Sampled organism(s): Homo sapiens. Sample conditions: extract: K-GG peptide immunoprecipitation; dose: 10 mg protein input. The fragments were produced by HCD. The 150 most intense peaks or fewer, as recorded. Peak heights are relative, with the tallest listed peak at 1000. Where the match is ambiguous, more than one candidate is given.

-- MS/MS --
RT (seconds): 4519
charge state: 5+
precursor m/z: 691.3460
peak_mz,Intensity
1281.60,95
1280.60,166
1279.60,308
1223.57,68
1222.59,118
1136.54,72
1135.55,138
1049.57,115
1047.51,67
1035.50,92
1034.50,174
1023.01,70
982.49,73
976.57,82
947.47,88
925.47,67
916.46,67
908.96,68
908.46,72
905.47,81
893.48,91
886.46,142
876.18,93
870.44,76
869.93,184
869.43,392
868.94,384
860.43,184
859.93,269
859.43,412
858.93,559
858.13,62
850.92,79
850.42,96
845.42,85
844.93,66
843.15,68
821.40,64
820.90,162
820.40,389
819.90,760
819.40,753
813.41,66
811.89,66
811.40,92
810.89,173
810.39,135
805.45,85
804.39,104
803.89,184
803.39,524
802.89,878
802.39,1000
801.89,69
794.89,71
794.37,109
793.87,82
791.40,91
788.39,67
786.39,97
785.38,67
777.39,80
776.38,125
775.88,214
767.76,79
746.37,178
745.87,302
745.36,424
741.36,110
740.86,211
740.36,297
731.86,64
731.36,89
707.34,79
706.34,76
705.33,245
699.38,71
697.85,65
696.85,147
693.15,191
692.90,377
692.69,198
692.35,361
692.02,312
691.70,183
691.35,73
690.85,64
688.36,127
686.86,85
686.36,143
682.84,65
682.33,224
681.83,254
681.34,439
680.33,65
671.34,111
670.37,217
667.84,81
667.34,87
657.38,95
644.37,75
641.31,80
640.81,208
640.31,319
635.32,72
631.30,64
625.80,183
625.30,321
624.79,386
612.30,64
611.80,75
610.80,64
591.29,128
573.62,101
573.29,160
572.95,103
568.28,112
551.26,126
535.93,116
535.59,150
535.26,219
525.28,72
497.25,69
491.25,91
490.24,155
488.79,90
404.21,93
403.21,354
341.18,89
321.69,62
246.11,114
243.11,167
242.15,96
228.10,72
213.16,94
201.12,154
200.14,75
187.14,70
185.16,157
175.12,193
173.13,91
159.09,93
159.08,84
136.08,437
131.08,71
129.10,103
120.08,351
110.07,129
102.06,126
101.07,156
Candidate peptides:
1) HKQLYPSC(+57.02)SFIQNLVSASLGSTSKNTSPMRN, confident, 99%
Modifications: carbamidomethylation on C8 | Chemical formula: C147H238N44O48S2 | Theoretical neutral mass: 3451.6977 Da | Intensity explained: 73% | Bond coverage: 17 of 30 | Protein: Baculoviral IAP repeat-containing protein 2 (BIRC2, Q13490) | Protein positions: 103-133 | Stretches of unproven order: H1-Y5, P6-S9, K24-N25, T26-N31
Fragment assignments:
101.07,immonium Q
110.07,immonium H
120.08,immonium F
131.08,internal SA-CO
136.08,immonium Y
159.08,internal SA
173.13,internal SL-CO
185.16,internal LV-CO
201.12,internal SL
213.16,internal LV
228.10,internal SAS-H2O
242.15,internal QL
243.11,internal QN
246.11,internal SAS
404.21,internal STSK
497.25,b12+++
535.26,b13+++
535.59,b13+++ M+1
535.93,b13+++ M+2
551.26,b9++
568.28,y10++
572.95,b14+++
573.29,b14+++ M+1
573.62,b14+++ M+2
611.80,y11++
612.30,y11++ M+1
624.79,b10++
625.30,b10++ M+1
625.80,b10++ M+2
631.30,y12-H2O++
640.31,y12++
640.81,y12++ M+1
641.31,y12++ M+2
670.37,b5+
681.34,b11++
681.83,b11++ M+1
682.33,b11++ M+2
682.84,b11++ M+3
691.35,prec^5
696.85,y13++
705.33,y6+
706.34,y6+ M+1
731.36,y14-H2O++
731.86,y14-H2O++ M+1
740.36,y14++
740.86,y14++ M+1
741.36,y14++ M+2
745.36,b12++
745.87,b12++ M+1
746.37,b12++ M+2
775.88,y15++
776.38,y15++ M+1
793.87,b13-NH3++
794.37,b13-NH3++ M+1
802.39,b13++
802.89,b13++ M+1
803.39,b13++ M+2
803.89,b13++ M+3
810.39,y16-H2O++
810.89,y16-H2O++ M+1
811.40,y16-H2O++ M+2
819.40,y16++
819.90,y16++ M+1
820.40,y16++ M+2
820.90,y16++ M+3
850.42,b14-NH3++
850.92,b14-NH3++ M+1
858.93,b14++
859.43,b14++ M+1
859.93,b14++ M+2
860.43,b14++ M+3
868.94,y17++
869.43,y17++ M+1
869.93,y17++ M+2
870.44,y17++ M+3
908.46,b15++
908.96,b15++ M+1
925.47,y18++
947.47,y8+
982.49,y19++
1034.50,y9+
1035.50,y9+ M+1
1135.55,y10+
1222.59,y11+
1279.60,y12+
1280.60,y12+ M+1
1281.60,y12+ M+2